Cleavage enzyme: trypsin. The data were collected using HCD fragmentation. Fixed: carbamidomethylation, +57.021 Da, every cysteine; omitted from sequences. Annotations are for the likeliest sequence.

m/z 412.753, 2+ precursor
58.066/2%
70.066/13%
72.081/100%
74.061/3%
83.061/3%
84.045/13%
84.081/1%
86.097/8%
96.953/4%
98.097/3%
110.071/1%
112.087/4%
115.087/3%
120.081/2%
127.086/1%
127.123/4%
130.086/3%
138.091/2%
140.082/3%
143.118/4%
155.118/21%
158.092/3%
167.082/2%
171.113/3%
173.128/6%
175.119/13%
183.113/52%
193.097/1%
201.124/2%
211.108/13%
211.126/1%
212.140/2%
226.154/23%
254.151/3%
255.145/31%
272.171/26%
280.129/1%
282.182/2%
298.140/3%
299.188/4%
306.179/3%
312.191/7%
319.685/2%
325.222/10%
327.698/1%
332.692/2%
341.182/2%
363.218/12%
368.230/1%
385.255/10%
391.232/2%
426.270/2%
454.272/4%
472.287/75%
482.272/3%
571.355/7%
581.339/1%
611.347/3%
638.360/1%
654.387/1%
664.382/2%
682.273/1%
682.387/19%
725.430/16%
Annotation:
immonium P	70.066
immonium V	72.081
immonium E-H2O	84.045
immonium K-NH3	84.081
immonium R-NH3	112.087
y1-NH3	158.092
y1	175.119
b2	226.154
y2-NH3	255.145
y2	272.171
b3	325.222
y4-H2O	482.272
y5-H2O	581.339
Best candidate: KPVEVPR
How sure: 0.80
Alternative assignments: PKVEVPR [0.10]; PKDLPVR [0.05]